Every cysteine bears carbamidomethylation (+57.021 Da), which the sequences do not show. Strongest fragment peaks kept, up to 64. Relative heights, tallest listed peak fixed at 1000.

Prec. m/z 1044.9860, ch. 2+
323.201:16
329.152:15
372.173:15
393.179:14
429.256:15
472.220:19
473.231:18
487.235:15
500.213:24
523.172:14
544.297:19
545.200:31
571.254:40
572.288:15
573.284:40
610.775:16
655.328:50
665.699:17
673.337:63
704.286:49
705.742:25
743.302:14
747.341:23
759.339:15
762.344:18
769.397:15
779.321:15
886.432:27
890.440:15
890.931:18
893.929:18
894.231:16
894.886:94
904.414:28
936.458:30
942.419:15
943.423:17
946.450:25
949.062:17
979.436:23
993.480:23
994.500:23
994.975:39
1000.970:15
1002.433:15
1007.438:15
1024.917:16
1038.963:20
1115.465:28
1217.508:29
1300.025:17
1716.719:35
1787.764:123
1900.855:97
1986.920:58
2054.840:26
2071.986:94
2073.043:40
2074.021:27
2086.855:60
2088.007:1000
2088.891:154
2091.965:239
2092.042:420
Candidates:
1. VNVAGMTPDNM[Oxidation]APLCEAIVA, fair
Measured neutral mass: 2087.957 Da
Annotation:
* 572.288 = b6
* 655.328 = b7-H2O
* 673.337 = b7
* 1217.508 = b12
* 1716.719 = b16
* 1787.764 = b17
* 1900.855 = b18

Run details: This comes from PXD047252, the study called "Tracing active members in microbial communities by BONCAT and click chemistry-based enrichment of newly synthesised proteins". The study covers Saccharomyces cerevisiae and Escherichia coli str. K-12 substr. W3110. Recorded for this sample: extract: newly synthesised protein eluate (amino acid-blocked streptavidin beads). The peptides come from proteins digested with trypsin. MS instrument: Bruker Daltonics timsTOF series.